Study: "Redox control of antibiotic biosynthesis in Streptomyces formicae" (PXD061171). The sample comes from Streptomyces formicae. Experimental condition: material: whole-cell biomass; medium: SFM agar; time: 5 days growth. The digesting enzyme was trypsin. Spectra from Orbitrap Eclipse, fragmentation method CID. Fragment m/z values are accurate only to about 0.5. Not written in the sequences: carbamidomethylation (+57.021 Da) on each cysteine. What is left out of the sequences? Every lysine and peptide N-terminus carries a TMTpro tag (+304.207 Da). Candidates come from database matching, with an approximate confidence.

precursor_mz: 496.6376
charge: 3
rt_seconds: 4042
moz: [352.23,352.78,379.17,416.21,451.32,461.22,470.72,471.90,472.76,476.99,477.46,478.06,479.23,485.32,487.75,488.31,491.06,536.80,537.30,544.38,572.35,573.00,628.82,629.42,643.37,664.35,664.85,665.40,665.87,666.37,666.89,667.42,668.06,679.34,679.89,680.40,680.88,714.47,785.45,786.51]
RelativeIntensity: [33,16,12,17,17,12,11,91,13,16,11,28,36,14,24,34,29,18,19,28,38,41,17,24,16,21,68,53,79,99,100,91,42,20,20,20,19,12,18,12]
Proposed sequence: RLEAAVQALRG (firm)
Mods: only the fixed ones; Molecular formula: C58[13C]7H115N19[15N]2O18; Calculated monoisotopic mass: 1486.8905 Da; Error: +0.3 ppm; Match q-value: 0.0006; Protein's organism: Streptomyces formicae; Precursor neutral mass: 1486.891 Da
Fragment assignments:
416.21 y(4)
544.38 y(5) +Q
643.37 y(6) +V
714.47 y(7) +A
785.45 y(8) +A
461.22 b(1) +R
352.23 b(3)++ +LE
536.80 b(7)++
572.35 b(8)++ +A
628.82 b(9)++ +L
471.90 b(10)+++ +R